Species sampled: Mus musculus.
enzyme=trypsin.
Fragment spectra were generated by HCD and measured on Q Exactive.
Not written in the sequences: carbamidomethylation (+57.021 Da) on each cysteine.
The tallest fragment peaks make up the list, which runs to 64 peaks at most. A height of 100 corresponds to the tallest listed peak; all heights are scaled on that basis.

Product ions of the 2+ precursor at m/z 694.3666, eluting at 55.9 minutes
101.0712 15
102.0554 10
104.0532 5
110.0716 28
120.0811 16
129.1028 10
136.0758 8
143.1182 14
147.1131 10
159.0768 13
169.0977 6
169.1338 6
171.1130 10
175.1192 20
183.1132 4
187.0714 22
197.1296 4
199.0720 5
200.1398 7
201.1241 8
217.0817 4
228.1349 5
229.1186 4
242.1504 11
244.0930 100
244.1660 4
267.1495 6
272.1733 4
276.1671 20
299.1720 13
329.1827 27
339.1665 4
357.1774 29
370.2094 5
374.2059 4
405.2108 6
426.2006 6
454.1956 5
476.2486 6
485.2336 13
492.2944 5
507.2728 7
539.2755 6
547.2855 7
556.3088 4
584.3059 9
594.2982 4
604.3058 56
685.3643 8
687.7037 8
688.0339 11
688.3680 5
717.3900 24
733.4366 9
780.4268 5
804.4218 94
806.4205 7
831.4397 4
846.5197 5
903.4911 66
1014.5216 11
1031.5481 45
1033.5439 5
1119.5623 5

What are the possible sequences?
DAGLQVSLGAAETR (confident, 99%)

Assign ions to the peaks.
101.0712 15 immonium Q
102.0554 10 immonium E
104.0532 5 unassigned
110.0716 28 unassigned
120.0811 16 unassigned
129.1028 10 unassigned
136.0758 8 unassigned
143.1182 14 internal GL-CO
147.1131 10 unassigned
159.0768 13 a2
169.0977 6 unassigned
169.1338 6 unassigned
171.1130 10 internal GL
175.1192 20 y1
183.1132 4 internal SL-H2O
187.0714 22 b2
197.1296 4 unassigned
199.0720 5 unassigned
200.1398 7 internal QV-CO
201.1241 8 internal SL
217.0817 4 unassigned
228.1349 5 internal QV
229.1186 4 unassigned
242.1504 11 internal LQ
244.0930 100 b3
244.1660 4 unassigned
267.1495 6 unassigned
272.1733 4 unassigned
276.1671 20 y2
299.1720 13 internal GLQ
329.1827 27 a4
339.1665 4 b4-H2O
357.1774 29 b4
370.2094 5 internal AGLQ
374.2059 4 unassigned
405.2108 6 y3
426.2006 6 unassigned
454.1956 5 unassigned
476.2486 6 y4
485.2336 13 b5
492.2944 5 unassigned
507.2728 7 y10-H2O++
539.2755 6 unassigned
547.2855 7 y5
556.3088 4 a6
584.3059 9 b6
594.2982 4 unassigned
604.3058 56 y6
685.3643 8 parent-H2O++
687.7037 8 unassigned
688.0339 11 unassigned
688.3680 5 unassigned
717.3900 24 y7
733.4366 9 unassigned
780.4268 5 unassigned
804.4218 94 y8
806.4205 7 unassigned
831.4397 4 unassigned
846.5197 5 unassigned
903.4911 66 y9
1014.5216 11 y10-NH3
1031.5481 45 y10
1033.5439 5 unassigned
1119.5623 5 unassigned

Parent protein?
G protein-regulated inducer of neurite outgrowth 1 (Gprin1, Q3UNH4), residues 774 to 787.

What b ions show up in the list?
b2, b3, b4, b5 and b6.